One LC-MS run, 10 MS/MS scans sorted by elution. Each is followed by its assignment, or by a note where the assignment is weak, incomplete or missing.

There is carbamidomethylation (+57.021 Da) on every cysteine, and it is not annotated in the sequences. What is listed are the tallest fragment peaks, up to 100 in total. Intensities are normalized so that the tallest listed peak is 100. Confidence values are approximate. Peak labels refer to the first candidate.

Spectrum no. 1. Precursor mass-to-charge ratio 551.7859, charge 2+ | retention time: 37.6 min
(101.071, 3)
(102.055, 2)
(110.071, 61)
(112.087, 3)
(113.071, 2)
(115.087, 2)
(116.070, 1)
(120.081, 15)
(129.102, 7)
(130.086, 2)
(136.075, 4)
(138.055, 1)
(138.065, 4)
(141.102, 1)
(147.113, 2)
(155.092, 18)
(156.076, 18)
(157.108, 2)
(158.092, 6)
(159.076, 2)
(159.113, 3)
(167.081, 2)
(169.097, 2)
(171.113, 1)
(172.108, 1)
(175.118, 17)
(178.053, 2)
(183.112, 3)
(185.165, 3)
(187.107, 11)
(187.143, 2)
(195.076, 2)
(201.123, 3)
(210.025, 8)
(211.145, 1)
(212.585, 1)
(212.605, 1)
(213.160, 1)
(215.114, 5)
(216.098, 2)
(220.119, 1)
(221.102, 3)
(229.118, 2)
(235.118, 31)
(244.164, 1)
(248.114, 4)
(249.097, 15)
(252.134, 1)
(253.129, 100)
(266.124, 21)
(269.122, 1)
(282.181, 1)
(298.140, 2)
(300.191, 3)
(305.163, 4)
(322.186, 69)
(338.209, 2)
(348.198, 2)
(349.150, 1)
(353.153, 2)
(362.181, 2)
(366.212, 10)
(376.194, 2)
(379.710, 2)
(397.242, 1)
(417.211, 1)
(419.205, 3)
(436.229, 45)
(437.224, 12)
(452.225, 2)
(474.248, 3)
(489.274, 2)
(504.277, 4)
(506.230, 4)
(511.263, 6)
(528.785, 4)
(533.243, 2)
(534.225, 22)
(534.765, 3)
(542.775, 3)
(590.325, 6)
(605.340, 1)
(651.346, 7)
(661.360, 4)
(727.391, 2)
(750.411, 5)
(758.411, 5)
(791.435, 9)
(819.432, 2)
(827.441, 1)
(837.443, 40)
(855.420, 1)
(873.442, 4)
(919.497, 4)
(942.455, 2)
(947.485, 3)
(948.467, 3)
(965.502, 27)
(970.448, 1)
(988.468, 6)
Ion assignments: 175.118 y1 +R; 504.277 y4 +TVT(fo); 651.346 y5 +F; 750.411 y6 +V; 837.443 y7 +S; 965.502 y8 +Q; 266.124 b2 +HQ; 353.153 b3 +S; 452.225 b4 +V; 157.108 y1-H2O; 158.092 y1-NH3; 819.432 y7-H2O; 947.485 y8-H2O; 948.467 y8-NH3; 474.248 y8-H2O++; 248.114 b2-H2O; 249.097 b2-NH3; 542.775 prec-H2O++; 101.071 Q immonium; 110.071 H immonium; 112.087 R-NH3 immonium; 120.081 F immonium
Rank 1: HQSVFTVT(fo)R 45% / HQSVFT(fo)VTR 45%

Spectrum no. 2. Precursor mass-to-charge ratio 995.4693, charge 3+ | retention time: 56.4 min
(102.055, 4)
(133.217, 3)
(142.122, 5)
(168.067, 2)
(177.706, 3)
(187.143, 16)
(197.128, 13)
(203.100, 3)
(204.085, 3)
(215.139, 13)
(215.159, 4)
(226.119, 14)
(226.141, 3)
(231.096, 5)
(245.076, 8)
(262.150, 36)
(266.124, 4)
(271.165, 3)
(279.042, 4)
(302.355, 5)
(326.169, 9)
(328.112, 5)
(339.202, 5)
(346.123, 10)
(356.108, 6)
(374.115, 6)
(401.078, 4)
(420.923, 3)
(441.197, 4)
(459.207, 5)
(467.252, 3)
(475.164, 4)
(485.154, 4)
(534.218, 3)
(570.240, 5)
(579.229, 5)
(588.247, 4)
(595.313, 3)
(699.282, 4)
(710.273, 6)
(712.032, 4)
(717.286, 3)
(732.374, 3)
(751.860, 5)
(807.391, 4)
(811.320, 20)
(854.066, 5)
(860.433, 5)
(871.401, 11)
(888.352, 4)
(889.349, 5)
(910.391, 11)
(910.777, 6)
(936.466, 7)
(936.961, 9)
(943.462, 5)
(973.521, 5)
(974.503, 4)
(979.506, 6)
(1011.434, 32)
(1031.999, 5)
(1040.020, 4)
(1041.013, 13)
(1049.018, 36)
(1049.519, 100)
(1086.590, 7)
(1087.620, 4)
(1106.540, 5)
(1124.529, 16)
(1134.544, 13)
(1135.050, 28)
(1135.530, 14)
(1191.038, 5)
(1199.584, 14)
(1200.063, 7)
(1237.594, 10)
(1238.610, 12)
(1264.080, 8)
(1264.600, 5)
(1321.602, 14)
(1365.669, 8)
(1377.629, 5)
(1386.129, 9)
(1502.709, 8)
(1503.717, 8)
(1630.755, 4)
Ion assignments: 262.150 y2 +SR; 579.229 y5 +SS(fo)D; 710.273 y6 +M; 811.320 y7 +T; 910.391 y8 +V; 1011.434 y9 +T; 1124.529 y10 +I; 1237.594 y11 +L; 1365.669 y12 +Q; 1502.709 y13 +H; 751.860 y13++; 1630.755 y14 +Q; 936.466 y16++ +LQ; 1049.018 y18++ +PQ; 1134.544 y20++ +GN; 215.139 b2 +LT; 459.207 b4 +ED; 588.247 b5 +E; 717.286 b6 +E; 888.352 b8 +GN; 475.164 y4-NH3; 807.391 y14-NH3++; 871.401 y15-NH3++; 1040.020 y18-H2O++; 197.128 b2-H2O; 326.169 b3-H2O; 441.197 b4-H2O; 570.240 b5-H2O; 699.282 b6-H2O; 1238.610 b22-NH3++; 187.143 a2; 203.100 internal TE-CO; 226.119 internal PQ; 231.096 internal TE; 245.076 internal ED; 266.124 internal QH; 328.112 internal TED-H2O; 339.202 internal PQL; 346.123 internal TED; 356.108 internal EDE-H2O; 374.115 internal EDE; 467.252 internal PQLQ; 595.313 internal PQLQQ; 732.374 internal PQLQQH; 102.055 E immonium; 936.961 y16++ iso1; 1135.050 y20++ iso1; 1503.717 y13 iso1
Rank 1: LTEDEEGNPQLQQHQLITVTMSS(fo)DSR 45% / LTEDEEGNPQLQQHQLITVTMS(fo)SDSR 45%

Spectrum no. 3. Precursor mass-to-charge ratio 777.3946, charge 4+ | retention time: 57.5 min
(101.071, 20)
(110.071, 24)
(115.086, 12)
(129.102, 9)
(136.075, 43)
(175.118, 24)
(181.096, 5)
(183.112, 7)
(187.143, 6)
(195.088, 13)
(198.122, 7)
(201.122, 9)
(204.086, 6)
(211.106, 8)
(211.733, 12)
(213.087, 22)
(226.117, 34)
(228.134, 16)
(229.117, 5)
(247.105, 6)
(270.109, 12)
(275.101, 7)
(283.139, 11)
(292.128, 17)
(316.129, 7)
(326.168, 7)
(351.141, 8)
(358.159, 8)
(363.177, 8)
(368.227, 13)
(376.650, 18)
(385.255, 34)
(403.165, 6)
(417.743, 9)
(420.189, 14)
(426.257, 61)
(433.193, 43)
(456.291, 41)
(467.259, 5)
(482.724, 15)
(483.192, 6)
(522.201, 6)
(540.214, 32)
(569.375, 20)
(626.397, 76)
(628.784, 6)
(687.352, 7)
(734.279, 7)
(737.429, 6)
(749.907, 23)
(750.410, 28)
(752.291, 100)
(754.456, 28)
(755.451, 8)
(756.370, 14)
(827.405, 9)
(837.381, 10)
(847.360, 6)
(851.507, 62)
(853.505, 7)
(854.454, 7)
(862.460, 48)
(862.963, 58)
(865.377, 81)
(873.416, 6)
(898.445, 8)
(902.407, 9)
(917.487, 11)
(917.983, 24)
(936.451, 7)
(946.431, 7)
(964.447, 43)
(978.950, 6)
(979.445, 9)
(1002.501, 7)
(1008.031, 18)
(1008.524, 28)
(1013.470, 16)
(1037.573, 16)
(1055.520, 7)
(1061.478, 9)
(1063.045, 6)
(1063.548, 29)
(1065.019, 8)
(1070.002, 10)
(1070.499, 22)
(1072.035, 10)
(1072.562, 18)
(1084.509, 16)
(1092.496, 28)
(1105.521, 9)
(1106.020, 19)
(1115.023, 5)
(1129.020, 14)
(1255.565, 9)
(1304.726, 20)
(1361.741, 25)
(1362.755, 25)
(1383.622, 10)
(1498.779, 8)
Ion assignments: 175.118 y1 +R; 385.255 y3 +PL; 456.291 y4 +A; 569.375 y5 +L; 626.397 y6 +G; 754.456 y7 +Q; 851.507 y8 +P; 426.257 y8++; 1037.573 y10 +S(fo)A; 1304.726 y13 +PGL; 1361.741 y14 +G; 749.907 y15++ +H; 862.460 y17++ +PQ; 1008.031 y19++ +YQ; 195.088 b2 +HG; 483.192 b6; 540.214 b7 +G; 752.291 b9 +PD; 376.650 b9++; 865.377 b10 +L; 433.193 b10++; 964.447 b11 +V; 482.724 b11++; 1092.496 b12 +Q; 1255.565 b13 +Y; 1383.622 b14 +Q; 978.950 b20++; 368.227 y3-NH3; 737.429 y7-NH3; 417.743 y8-NH3++; 917.487 y18-H2O++; 917.983 y18-NH3++; 1063.045 y20-H2O++; 1063.548 y20-NH3++; 522.201 b7-H2O; 734.279 b9-H2O; 847.360 b10-H2O; 946.431 b11-H2O; 837.381 a10; 936.451 a11; 198.122 internal QP-CO; 201.122 internal DL-CO; 213.087 internal PD; 226.117 internal QP; 228.134 internal VQ; 229.117 internal DL; 270.109 internal GPD; 283.139 internal PQG; 292.128 internal QY; 326.168 internal PDL; 363.177 internal PQH; 420.189 internal QYQ; 467.259 internal PQGLA; 101.071 Q immonium; 110.071 H immonium; 136.075 Y immonium; 750.410 y15++ iso1; 755.451 y7 iso1; 862.963 y17++ iso1; 979.445 b20++ iso1; 1008.524 y19++ iso1; 1362.755 y14 iso1
Rank 1: HGSGSGGPDLVQYQPQHGPGLS(fo)APQGLAPLR 90%

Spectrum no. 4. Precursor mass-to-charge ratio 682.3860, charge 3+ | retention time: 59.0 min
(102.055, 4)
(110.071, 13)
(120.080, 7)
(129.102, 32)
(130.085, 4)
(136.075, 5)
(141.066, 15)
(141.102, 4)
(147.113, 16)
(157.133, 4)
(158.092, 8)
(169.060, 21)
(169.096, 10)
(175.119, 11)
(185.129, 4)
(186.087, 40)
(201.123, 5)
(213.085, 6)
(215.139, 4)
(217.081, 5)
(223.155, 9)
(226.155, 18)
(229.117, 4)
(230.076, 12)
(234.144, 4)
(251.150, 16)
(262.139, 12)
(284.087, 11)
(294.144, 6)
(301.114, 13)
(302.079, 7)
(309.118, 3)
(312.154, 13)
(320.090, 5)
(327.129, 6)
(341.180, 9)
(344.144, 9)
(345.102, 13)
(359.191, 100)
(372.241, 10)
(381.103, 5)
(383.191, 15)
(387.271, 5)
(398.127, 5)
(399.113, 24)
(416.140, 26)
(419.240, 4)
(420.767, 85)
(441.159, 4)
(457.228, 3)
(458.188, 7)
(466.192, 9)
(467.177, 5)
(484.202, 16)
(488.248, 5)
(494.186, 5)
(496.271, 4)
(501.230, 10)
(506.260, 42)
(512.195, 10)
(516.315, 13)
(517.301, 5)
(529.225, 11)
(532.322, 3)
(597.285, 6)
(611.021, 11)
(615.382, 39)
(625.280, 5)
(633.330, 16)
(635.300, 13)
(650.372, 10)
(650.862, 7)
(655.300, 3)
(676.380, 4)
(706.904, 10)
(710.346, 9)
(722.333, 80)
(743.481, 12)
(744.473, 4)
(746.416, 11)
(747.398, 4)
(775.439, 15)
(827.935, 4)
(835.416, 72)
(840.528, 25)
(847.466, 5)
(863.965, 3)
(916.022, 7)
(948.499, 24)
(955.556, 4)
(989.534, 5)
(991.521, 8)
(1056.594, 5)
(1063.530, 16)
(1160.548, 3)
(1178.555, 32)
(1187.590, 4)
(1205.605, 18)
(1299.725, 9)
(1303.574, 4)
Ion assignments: 175.119 y1 +R; 387.271 y3 +IV; 516.315 y4 +E; 615.382 y5 +V; 743.481 y6 +K; 372.241 y6++; 840.528 y7 +P; 420.767 y7++; 955.556 y8 +D; 1056.594 y9 +T; 1299.725 y12 +TAA; 650.372 y12++; 706.904 y13++ +I; 775.439 y14++ +H; 916.022 y17++ +PAI; 611.021 y17+++; 312.154 b3 +(fo)-VSP; 383.191 b4 +A; 496.271 b5 +I; 633.330 b6 +H; 746.416 b7 +I; 847.466 b8 +T; 989.534 b10 +AA; 1205.605 b12 +TD; 158.092 y1-NH3; 294.144 b3-H2O; 1187.590 b12-H2O; 676.380 prec-H2O+++; 341.180 internal DPK; 419.240 internal PAIH; 532.322 internal PAIHI; 102.055 E immonium; 110.071 H immonium; 650.862 y12++ iso1; 744.473 y6 iso1
Rank 1: (fo)-VSPAIHITAATDPKVEIVR 80% / VS(fo)PAIHITAATDPKVEIVR 10%

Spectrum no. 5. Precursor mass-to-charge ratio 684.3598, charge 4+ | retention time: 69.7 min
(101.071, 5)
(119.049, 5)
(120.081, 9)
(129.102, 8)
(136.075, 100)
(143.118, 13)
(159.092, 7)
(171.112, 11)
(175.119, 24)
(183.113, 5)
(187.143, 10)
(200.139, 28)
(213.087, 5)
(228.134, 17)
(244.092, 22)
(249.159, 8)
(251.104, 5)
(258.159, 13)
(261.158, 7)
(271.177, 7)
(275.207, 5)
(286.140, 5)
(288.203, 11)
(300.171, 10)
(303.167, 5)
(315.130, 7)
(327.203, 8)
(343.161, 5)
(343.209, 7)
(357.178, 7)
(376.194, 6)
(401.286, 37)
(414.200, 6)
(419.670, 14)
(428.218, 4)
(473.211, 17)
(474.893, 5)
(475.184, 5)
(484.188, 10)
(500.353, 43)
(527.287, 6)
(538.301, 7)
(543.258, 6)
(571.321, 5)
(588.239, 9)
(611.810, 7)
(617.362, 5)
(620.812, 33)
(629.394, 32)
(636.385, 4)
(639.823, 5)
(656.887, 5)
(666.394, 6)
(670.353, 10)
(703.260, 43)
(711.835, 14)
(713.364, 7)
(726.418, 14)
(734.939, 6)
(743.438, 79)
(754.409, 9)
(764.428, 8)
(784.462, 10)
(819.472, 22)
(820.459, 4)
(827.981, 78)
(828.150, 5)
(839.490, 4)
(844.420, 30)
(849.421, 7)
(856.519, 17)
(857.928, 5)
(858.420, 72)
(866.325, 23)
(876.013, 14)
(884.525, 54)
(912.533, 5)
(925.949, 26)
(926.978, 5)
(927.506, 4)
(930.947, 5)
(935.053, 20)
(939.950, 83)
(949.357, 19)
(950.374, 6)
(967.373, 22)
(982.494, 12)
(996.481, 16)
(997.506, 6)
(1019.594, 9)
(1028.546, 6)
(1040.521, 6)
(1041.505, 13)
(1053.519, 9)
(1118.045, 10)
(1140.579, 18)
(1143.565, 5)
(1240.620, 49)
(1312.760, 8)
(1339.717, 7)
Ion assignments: 175.119 y1 +R; 288.203 y2 +L; 401.286 y3 +I; 500.353 y4 +V; 629.394 y5 +E; 743.438 y6 +N; 856.519 y7 +L; 1019.594 y8 +Y; 1312.760 y11 +PPV; 656.887 y11++; 734.939 y12++ +R; 784.462 y13++ +V; 827.981 y14++ +S; 884.525 y15++ +L; 935.053 y16++ +T; 473.211 b4; 588.239 b5 +D; 703.260 b6 +D; 866.325 b7 +Y; 967.373 b8 +T; 484.188 b8++; 711.835 b12++; 474.893 b12+++; 858.420 b15++ +PPV; 939.950 b16++ +Y; 996.481 b17++ +L; 1053.519 b18++ +N; 1118.045 b19++ +E; 271.177 y2-NH3; 726.418 y6-NH3; 839.490 y7-NH3; 819.472 y14-NH3++; 876.013 y15-NH3++; 949.357 b8-H2O; 475.184 b8-H2O++; 849.421 b15-H2O++; 930.947 b16-H2O++; 200.139 internal LN-CO; 228.134 internal LN; 244.092 internal NE; 343.161 internal NEV; 343.209 internal SVR; 357.178 internal LNE; 136.075 Y immonium; 950.374 b8-H2O iso1
Rank 1: SNRN(deam)DDYTLSVRPPVYLNEVILR 60% / SN(deam)RNDDYTLSVRPPVYLNEVILR 35%

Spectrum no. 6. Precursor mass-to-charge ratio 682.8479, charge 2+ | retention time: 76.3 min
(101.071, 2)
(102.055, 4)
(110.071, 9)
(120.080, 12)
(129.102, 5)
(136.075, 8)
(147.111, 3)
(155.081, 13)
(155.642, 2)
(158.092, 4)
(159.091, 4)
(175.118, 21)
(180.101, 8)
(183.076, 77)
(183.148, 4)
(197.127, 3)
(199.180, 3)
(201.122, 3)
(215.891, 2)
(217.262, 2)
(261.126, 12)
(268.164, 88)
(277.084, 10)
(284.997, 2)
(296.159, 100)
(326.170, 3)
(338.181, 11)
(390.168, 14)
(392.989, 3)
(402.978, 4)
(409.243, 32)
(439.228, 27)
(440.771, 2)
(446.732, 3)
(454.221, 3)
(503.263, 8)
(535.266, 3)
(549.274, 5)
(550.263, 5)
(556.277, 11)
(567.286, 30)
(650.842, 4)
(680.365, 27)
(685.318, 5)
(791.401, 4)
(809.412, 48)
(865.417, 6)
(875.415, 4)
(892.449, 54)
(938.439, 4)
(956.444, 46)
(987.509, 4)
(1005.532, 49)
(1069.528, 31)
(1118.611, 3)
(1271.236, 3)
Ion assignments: 175.118 y1 +R; 338.181 y2 +Y; 439.228 y3 +T; 567.286 y4 +Q; 680.365 y5 +L; 809.412 y6 +E; 956.444 y7 +M(ox); 1069.528 y8 +L; 535.266 y8++; 183.076 b2 +(fo)-GP; 296.159 b3 +I; 409.243 b4 +L; 556.277 b5 +M(ox); 685.318 b6 +E; 158.092 y1-NH3; 549.274 y4-H2O; 550.263 y4-NH3; 791.401 y6-H2O; 892.449 y7-CH4SO; 938.439 y7-H2O; 1005.532 y8-CH4SO; 503.263 y8-CH4SO++; 1118.611 y9-CH4SO; 155.081 a2; 268.164 a3; 650.842 prec-CH4SO++; 261.126 internal LM(ox); 277.084 internal M(ox)E; 390.168 internal LM(ox)E; 101.071 Q immonium; 102.055 E immonium; 136.075 Y immonium
Rank 1: (fo)-GPILM(ox)ELQTYR 90%

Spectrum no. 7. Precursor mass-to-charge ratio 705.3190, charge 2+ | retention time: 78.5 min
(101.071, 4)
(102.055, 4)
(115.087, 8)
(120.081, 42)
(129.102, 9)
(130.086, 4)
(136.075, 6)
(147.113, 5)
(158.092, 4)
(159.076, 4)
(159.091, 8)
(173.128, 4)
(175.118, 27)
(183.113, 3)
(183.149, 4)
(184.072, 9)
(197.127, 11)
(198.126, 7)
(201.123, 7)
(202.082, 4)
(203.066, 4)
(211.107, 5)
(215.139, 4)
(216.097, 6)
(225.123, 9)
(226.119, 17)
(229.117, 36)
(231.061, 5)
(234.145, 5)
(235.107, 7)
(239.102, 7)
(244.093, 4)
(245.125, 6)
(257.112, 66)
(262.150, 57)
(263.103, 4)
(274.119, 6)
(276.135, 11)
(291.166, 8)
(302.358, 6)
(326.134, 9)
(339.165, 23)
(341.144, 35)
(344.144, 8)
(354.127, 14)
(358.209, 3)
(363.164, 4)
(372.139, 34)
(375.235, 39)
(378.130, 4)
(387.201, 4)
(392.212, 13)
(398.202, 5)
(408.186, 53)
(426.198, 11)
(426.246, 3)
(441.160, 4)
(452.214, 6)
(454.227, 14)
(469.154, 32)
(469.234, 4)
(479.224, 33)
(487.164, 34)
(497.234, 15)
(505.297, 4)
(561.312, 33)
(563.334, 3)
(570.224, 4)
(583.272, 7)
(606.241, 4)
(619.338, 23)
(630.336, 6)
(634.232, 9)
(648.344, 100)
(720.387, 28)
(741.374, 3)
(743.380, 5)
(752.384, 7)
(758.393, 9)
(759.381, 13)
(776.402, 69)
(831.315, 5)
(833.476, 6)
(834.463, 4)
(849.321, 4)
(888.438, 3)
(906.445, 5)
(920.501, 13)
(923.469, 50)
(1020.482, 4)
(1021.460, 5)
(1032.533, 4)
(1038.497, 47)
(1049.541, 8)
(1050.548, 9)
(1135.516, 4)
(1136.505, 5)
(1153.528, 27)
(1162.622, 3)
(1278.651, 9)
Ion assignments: 175.118 y1 +R; 262.150 y2 +S; 375.235 y3 +L; 561.312 y4 +W; 648.344 y5 +S; 776.402 y6 +Q; 923.469 y7 +F; 1038.497 y8 +D; 1153.528 y9 +D; 257.112 b2 +(fo)-DL; 372.139 b3 +D; 487.164 b4 +D; 634.232 b5 +F; 849.321 b7 +QS; 158.092 y1-NH3; 245.125 y2-NH3; 358.209 y3-NH3; 630.336 y5-H2O; 758.393 y6-H2O; 759.381 y6-NH3; 906.445 y7-NH3; 1020.482 y8-H2O; 1021.460 y8-NH3; 1135.516 y9-H2O; 1136.505 y9-NH3; 239.102 b2-H2O; 354.127 b3-H2O; 469.154 b4-H2O; 831.315 b7-H2O; 229.117 a2; 344.144 a3; 606.241 a5; 173.128 internal LS-CO; 183.113 internal LS-H2O; 201.123 internal LS; 203.066 internal DD-CO; 216.097 internal QS; 231.061 internal DD; 235.107 internal DF-CO; 263.103 internal DF; 274.119 internal SW; 276.135 internal FQ; 363.164 internal FQS; 378.130 internal DDF; 387.201 internal SWL; 101.071 Q immonium; 120.081 F immonium; 159.091 W immonium
Rank 1: (fo)-DLDDFQSWLSR 70% / none of these 30%

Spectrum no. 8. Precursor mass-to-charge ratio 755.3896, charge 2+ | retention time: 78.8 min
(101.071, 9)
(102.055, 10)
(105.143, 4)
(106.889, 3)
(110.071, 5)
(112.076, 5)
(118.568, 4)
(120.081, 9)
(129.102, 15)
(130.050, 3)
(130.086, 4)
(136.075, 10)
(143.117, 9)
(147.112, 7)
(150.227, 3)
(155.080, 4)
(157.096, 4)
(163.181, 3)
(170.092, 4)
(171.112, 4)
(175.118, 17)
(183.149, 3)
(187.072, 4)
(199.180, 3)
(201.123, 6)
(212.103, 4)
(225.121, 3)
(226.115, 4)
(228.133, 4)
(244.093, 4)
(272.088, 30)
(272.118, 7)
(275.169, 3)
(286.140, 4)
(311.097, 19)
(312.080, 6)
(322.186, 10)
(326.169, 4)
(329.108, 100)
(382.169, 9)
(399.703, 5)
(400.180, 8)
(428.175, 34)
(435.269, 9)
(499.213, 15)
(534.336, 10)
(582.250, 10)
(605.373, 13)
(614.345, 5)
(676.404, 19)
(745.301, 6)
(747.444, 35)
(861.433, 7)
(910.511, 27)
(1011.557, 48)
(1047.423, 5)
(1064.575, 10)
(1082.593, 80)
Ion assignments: 175.118 y1 +R; 322.186 y2 +F; 435.269 y3 +L; 534.336 y4 +V; 605.373 y5 +A; 676.404 y6 +A; 747.444 y7 +A; 910.511 y8 +Y; 1011.557 y9 +T; 1082.593 y10 +A; 272.088 b2 +(fo)-NE; 329.108 b3 +G; 428.175 b4 +V; 499.213 b5 +A; 1064.575 y10-H2O; 311.097 b3-H2O; 312.080 b3-NH3; 582.250 b6-H2O; 745.301 b7-H2O; 244.093 a2; 400.180 a4; 129.102 internal GV-CO; 143.117 internal VA-CO; 157.096 internal GV; 171.112 internal VA; 187.072 internal EG; 228.133 internal GVA; 286.140 internal EGV; 102.055 E immonium; 120.081 F immonium; 136.075 Y immonium
Rank 1: (fo)-NEGVATYAAAVLFR 90%

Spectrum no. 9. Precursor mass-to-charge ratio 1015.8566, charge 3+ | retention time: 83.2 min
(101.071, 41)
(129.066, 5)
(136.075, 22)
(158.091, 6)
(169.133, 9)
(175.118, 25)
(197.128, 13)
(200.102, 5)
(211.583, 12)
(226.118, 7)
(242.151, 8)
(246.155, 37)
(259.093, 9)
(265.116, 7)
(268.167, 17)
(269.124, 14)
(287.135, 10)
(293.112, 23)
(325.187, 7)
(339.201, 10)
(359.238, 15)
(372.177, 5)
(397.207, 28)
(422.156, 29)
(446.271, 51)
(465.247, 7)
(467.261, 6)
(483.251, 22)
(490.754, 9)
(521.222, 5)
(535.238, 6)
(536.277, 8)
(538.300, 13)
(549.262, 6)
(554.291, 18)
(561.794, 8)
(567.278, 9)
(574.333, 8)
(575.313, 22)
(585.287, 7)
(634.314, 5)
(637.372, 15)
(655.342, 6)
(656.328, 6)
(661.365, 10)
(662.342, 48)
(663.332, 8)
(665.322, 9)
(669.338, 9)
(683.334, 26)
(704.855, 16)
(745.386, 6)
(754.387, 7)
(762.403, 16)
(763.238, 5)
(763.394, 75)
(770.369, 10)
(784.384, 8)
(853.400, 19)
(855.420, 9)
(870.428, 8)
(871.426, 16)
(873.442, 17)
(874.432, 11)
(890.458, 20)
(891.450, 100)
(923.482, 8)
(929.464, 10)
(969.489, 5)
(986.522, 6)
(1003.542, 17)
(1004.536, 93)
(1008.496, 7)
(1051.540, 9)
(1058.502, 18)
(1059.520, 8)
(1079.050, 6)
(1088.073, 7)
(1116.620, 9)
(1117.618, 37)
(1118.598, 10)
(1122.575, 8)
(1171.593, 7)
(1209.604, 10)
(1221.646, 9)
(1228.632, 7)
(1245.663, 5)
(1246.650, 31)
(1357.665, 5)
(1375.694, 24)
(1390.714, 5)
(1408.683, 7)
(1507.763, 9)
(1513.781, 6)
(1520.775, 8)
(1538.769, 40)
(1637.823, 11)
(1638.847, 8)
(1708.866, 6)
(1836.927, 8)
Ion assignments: 175.118 y1 +R; 246.155 y2 +A; 359.238 y3 +I; 446.271 y4 +S; 575.313 y5 +Q(deam); 662.342 y6 +S; 763.394 y7 +T; 891.450 y8 +Q; 1004.536 y9 +L; 1117.618 y10 +I; 1246.650 y11 +E; 1375.694 y12 +E; 1538.769 y13 +Y; 1637.823 y14 +V; 1708.866 y15 +A; 890.458 y16++ +A; 1836.927 y17 +G; 1088.073 y21++; 287.135 b3 +ASQ; 483.251 b5 +PV; 554.291 b6 +A; 683.334 b7 +E; 770.369 b8 +S; 1209.604 b13; 1408.683 b16 +GAA; 1507.763 b17 +V; 158.091 y1-NH3; 745.386 y7-H2O; 873.442 y8-H2O; 874.432 y8-NH3; 986.522 y9-H2O; 1228.632 y11-H2O; 1520.775 y13-H2O; 1079.050 y21-H2O++; 269.124 b3-H2O; 465.247 b5-H2O; 536.277 b6-H2O; 665.322 b7-H2O; 853.400 b9-H2O; 655.342 a7; 129.066 internal AG; 169.133 internal PV-CO; 197.128 internal PV; 200.102 internal GAA; 226.118 internal QP; 242.151 internal LQ; 259.093 internal EE; 265.116 internal YE-CO; 268.167 internal PVA; 293.112 internal YE; 325.187 internal QPV; 339.201 internal PAGL; 372.177 internal EEI; 397.207 internal PVAE; 422.156 internal YEE; 467.261 internal PAGLGA; 521.222 internal VYEE; 535.238 internal YEEI; 585.287 internal PVAEST; 101.071 Q immonium; 136.075 Y immonium; 1638.847 y14 iso1
Rank 1: ASQPVAESTPAGLGAAVYEEILQTSQ(deam)SIAR 90%

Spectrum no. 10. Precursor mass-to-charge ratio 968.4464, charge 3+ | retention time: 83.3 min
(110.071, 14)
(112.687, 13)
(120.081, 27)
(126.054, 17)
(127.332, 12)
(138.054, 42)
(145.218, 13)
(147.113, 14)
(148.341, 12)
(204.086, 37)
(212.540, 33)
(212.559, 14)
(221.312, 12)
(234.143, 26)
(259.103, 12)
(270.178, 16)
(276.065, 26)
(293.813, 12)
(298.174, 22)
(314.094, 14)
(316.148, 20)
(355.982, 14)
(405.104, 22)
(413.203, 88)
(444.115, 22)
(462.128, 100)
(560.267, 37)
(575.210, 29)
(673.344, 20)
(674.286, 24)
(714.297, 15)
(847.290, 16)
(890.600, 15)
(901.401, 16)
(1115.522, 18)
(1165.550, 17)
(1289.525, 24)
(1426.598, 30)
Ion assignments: 147.113 y1 +K; 234.143 y2 +S; 714.297 y6; 1289.525 y11; 1426.598 y12 +H; 901.401 y15++ +YVI; 1115.522 y19++; 276.065 b2 +(fo)-SC; 405.104 b3 +E; 462.128 b4 +G; 575.210 b5 +L; 674.286 b6 +V; 444.115 b4-H2O; 270.178 internal GLV; 316.148 internal DSL; 110.071 H immonium
Rank 1: (fo)-SCEGLVDSLLYVIHTCVNTSDYDSK 35% / none of these 65%

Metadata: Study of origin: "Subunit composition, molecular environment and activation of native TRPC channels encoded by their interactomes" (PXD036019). Species listed for the study: Mus musculus and Rattus norvegicus. Recorded for this sample: material: brain plasma membrane-enriched fraction; genotype: TRPC1 knockout; treatment: affinity purification with anti-TRPC1 antibodies (1A+1B); extract: solubilised in ComplexioLyte CL-91. Protease used: trypsin.